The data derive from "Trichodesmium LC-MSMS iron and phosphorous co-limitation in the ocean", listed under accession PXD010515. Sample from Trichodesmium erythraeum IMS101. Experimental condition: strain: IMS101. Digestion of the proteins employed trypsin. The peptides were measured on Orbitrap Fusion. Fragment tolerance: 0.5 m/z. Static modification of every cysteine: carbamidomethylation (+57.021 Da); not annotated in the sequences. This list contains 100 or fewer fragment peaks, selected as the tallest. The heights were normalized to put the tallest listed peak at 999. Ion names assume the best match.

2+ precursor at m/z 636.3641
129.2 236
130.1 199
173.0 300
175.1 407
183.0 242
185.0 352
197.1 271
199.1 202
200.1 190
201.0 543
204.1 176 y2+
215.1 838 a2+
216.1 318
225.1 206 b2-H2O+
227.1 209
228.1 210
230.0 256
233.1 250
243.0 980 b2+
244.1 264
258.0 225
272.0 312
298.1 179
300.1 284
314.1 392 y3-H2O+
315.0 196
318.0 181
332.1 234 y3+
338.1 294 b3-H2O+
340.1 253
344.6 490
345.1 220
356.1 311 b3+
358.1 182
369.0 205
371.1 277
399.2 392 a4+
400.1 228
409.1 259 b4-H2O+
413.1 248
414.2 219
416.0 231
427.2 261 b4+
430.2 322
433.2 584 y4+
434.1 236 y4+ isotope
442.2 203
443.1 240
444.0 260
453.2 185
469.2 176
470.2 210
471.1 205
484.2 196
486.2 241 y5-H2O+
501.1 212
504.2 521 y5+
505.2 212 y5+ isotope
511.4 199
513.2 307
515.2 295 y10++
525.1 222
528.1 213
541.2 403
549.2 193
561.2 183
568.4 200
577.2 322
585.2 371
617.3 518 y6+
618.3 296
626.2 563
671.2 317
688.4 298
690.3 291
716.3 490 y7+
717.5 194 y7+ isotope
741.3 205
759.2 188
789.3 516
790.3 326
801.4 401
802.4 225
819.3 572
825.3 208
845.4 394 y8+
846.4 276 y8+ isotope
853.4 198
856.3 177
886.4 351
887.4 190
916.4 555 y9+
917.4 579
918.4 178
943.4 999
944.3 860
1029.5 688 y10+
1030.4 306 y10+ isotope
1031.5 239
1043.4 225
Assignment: ELIAEVLATQGK - 99%
Chemical formula: C56H98N14O19
Theoretical neutral mass: 1270.7133 Da
Cleavages seen: 9 of 11
Protein match: UDP-N-acetylmuramoyl-tripeptide--D-alanyl-D-alanine ligase (murF, Q118X3)
Protein positions: 131-142
Order not fixed by the main ion series: E1-L2, G11-K12